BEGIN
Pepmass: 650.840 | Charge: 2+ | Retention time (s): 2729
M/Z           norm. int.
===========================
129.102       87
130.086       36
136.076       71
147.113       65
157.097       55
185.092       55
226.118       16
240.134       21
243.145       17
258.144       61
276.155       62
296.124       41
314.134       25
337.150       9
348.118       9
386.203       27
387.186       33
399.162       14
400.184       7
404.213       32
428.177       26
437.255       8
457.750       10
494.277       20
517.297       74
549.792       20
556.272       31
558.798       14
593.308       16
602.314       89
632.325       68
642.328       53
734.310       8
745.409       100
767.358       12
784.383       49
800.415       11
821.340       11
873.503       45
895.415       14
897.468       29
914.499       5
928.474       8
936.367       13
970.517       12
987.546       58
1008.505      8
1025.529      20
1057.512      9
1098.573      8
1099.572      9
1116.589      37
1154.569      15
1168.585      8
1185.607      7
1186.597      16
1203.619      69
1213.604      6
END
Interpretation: GLKSEPSTPQEK [0.90]
Elemental formula: C55H93N15O21 | Calculated mass: 1299.6670 Da | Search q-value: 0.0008 | Protein's organism: Homo sapiens | Precursor neutral mass: 1299.665 Da
Assigned peaks: 129.102 y(1)-H2O | 130.086 y(1)-NH3 | 147.113 y(1) | 258.144 y(2)-H2O | 276.155 y(2) | 296.124 internal SEP-H2O | 314.134 internal SEP | 386.203 y(3)-H2O | 387.186 y(3)-NH3 | 404.213 y(3) | 602.314 y(5) | 642.328 parent-NH3^2 | 800.415 b(8) | 897.468 b(9) | 1008.505 b(10)-NH3 | 1025.529 b(10) | 1154.569 b(11)

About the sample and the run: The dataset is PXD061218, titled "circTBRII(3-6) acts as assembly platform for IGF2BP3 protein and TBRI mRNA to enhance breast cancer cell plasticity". The sample derives from Homo sapiens. Recorded for this sample: strain: MDA-MB-231; material: cell lysate; extract: RNA pull-down with biotinylated antisense probe, on-bead tryptic digest. Protease: trypsin. Precursors were fragmented using HCD; instrument: Orbitrap Exploris 480.